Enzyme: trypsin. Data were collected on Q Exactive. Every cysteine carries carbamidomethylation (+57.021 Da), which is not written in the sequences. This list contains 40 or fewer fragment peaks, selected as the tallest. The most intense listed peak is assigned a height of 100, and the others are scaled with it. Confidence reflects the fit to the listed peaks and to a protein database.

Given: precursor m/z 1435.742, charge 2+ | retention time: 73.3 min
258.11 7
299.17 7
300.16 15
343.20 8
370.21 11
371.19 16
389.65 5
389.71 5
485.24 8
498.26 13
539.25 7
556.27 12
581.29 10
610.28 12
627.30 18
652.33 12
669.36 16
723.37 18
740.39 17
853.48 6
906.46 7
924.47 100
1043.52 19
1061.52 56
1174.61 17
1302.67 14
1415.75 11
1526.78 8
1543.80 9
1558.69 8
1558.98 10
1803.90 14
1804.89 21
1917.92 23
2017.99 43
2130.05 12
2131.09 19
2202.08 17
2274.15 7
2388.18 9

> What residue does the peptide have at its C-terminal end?
K, lysine.

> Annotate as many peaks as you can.
498.26  y4
627.30  y5
924.47  y8
1061.52  y9
1174.61  y10
1302.67  y11
1415.75  y12
1543.80  y13
1803.90  y15
2017.99  y17
2131.09  y18
300.16  b3
371.19  b4
669.36  b7
740.39  b8
853.48  b9
906.46  y8-H2O
1043.52  y9-H2O
1526.78  y13-NH3
581.29  b6-NH3
652.33  b7-NH3
723.37  b8-NH3
343.20  a4
258.11  internal EQ
299.17  internal ALN
370.21  internal QIQ
1804.89  y15 iso1

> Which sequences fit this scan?
IADALNAALVDMEQIQIHPTVEYTSK
ID confidence: 99%

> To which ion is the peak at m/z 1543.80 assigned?
That's y13 at m/z 1543.80, in other words the last 13 residues (QIQIHPTVEYTSK), charge 1+.